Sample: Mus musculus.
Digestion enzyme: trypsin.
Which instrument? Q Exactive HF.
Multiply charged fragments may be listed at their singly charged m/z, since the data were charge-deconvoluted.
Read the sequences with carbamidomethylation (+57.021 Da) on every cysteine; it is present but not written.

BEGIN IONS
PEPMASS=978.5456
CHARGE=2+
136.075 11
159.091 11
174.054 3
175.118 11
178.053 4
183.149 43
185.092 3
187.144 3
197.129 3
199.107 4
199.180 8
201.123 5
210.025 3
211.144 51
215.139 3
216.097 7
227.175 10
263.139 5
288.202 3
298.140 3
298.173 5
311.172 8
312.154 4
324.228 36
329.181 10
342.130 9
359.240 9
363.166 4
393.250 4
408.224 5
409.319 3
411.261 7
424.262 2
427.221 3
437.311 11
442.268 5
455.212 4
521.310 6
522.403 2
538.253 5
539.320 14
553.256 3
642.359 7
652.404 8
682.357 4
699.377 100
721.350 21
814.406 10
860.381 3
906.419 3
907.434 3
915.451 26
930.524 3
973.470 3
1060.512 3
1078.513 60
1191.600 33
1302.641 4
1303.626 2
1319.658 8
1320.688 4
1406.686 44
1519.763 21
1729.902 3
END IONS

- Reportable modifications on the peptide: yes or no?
  No modifications to list.

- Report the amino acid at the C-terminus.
  Arginine (R).

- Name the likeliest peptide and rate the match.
  LLPILSQIYTDGPGEALR
Assignment confidence: 0.99

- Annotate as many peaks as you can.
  {"136.075": "imm Y", "175.118": "y1+", "183.149": "int. LP-CO", "199.180": "a2+", "201.123": "int. LS", "211.144": "int. LP", "216.097": "int. SQ", "227.175": "b2+", "288.202": "y2+", "311.172": "int. LSQ-H2O", "324.228": "b3+", "329.181": "int. LSQ", "359.240": "y3+", "409.319": "a4+", "411.261": "int. PILS", "437.311": "b4+", "442.268": "int. ILSQ", "539.320": "int. PILSQ", "642.359": "y6+", "652.404": "int. PILSQI", "682.357": "y7-NH3+", "699.377": "y7+", "814.406": "y8+", "915.451": "y9+", "1060.512": "y10-H2O+", "1078.513": "y10+", "1191.600": "y11+", "1302.641": "y12-NH3+", "1319.658": "y12+", "1406.686": "y13+", "1519.763": "y14+", "1729.902": "y16+"}

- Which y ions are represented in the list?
  y1, y2, y3, y6, y7, y8, y9, y10, y11, y12, y13, y14 and y16.

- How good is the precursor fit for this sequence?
  From the calculated m/z, 978.5437, an error of +2.0 ppm follows.

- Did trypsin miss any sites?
  None.